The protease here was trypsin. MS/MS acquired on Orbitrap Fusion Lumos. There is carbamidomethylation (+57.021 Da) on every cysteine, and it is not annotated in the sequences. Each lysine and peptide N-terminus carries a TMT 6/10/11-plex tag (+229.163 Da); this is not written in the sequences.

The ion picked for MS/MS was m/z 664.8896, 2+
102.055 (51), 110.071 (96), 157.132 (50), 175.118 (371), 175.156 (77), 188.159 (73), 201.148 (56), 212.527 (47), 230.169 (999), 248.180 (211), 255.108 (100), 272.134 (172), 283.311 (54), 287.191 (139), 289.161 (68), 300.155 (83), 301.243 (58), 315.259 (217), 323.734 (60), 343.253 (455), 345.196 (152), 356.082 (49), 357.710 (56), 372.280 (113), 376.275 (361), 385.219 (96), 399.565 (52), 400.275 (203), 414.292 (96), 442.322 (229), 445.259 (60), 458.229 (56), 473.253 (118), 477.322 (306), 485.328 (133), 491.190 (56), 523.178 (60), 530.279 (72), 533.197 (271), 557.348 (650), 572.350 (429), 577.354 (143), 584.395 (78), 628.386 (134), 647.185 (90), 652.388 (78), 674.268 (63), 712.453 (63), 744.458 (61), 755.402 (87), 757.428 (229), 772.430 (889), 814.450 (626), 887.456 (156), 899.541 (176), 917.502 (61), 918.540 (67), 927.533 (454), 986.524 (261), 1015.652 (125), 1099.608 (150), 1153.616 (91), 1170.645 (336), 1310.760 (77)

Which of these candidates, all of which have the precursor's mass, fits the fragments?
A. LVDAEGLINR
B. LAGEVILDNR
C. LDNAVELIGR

A
b and y ions matched in the spectrum: 13 for A, 5 for B and 3 for C.

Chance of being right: 0.99
Annotated peaks: imm(E) at 102.055 | y1 at 175.118 | cleaved tag at 230.169 | y2-17 at 272.134 | y2 at 289.161 | int(EGL) at 300.155 | a1 at 315.259 | b1 at 343.253 | y3-17 at 385.219 | b2 at 442.322 | b3 at 557.348 | y5 at 572.350 | b4 at 628.386 | y7-17 at 755.402 | b5 at 757.428 | y7 at 772.430 | b6 at 814.450 | y8 at 887.456 | a7 at 899.541 | b7 at 927.533 | y9 at 986.524